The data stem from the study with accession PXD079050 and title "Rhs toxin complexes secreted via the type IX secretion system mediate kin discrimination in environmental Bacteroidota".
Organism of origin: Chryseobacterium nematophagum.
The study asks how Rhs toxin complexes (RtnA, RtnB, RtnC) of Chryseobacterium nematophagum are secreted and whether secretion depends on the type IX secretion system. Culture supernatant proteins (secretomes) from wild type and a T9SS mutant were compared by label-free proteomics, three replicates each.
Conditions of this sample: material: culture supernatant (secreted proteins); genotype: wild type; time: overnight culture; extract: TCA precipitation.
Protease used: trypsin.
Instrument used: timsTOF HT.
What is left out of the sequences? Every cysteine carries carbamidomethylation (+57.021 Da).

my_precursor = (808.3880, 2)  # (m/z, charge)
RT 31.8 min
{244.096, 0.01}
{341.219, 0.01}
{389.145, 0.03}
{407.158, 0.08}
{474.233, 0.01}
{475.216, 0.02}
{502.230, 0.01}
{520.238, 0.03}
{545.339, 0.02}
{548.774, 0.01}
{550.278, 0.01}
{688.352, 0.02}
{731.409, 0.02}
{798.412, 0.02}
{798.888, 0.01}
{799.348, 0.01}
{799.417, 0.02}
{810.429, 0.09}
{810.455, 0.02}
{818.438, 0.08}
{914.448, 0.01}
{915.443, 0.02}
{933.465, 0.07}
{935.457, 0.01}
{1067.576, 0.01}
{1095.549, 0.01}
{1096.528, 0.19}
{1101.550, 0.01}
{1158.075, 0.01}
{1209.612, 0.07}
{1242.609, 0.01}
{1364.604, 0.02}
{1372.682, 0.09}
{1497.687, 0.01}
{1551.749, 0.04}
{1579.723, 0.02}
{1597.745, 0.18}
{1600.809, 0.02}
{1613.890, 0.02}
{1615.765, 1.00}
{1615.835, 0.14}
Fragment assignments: 244.096 [b_2], 389.145 [b_3-H2O], 407.158 [b_3], 502.230 [b_4-H2O], 520.238 [b_4], 545.339 [y_4], 548.774 [y_9^2+], 731.409 [y_6], 818.438 [y_7], 915.443 [y_8-H2O], 933.465 [y_8], 1096.528 [y_9], 1209.612 [y_10], 1372.682 [y_11], 1615.765 [parent]
Peptide candidates:
* ENYIYDSAN(deam)RLEK | 90%
Calculated mass: 1614.7526 Da
Precursor error: +5.5 ppm
Explained intensity: 70%